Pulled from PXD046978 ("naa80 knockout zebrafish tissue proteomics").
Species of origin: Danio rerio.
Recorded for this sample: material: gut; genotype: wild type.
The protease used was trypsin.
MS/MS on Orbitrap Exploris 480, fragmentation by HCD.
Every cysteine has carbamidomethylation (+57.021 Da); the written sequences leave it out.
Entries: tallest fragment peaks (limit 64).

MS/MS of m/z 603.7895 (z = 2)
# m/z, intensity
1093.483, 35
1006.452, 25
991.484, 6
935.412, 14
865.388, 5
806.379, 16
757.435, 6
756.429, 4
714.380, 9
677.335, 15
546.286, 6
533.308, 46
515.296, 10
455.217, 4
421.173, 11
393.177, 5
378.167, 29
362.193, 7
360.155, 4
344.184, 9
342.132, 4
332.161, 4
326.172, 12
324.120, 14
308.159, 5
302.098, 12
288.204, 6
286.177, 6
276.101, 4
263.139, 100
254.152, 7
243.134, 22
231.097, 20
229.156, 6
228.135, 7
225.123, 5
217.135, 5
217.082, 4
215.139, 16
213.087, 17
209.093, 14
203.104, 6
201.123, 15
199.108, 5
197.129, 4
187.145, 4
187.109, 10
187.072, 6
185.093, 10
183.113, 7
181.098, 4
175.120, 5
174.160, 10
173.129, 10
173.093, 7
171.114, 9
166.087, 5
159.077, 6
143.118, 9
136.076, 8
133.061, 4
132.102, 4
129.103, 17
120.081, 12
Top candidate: ISAEEMEELR, probability 99%
Theoretical neutral mass: 1205.5598 Da
Cleavages seen: 8 of 9
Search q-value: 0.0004
Protein match: Plastin-2 (lcp1, Q6P698)
Location: 6-15
Fragment assignments: a2 (173.129), y1 (175.120), b2-H2O (183.113), b2 (201.123), b3-H2O (254.152), y2 (288.204), y4 (546.286), y5 (677.335), y6 (806.379), y7 (935.412), y8 (1006.452), y9 (1093.483)